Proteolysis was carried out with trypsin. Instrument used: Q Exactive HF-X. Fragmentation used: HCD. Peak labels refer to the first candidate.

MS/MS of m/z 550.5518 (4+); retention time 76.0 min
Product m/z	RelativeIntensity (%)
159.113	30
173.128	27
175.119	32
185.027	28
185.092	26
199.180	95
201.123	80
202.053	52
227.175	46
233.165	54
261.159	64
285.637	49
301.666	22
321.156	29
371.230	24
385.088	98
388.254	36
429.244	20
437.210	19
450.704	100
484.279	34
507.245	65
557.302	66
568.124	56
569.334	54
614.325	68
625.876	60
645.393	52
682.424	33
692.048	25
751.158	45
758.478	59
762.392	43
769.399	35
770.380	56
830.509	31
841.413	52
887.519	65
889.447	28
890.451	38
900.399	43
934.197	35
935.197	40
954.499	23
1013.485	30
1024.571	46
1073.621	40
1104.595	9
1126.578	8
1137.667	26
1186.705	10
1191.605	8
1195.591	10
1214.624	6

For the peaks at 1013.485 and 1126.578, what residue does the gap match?
Difference 113.093, in line with leucine or isoleucine (L/I) (residue mass 113.084).

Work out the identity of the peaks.
185.092,b2
285.637,b5^2+
321.156,b6^2+
371.230,y3-17
388.254,y3
450.704,b8^2+
507.245,b9^2+
645.393,y5
758.478,y6
769.399,b14-17^2+
887.519,y7
900.399,b8
954.499,b17-17^2+
1013.485,b9
1073.621,y9
1126.578,b10
1186.705,y10
1195.591,b11-18

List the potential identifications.
PSFTHAMQLLSVEIEKIQK
Match probability: 99%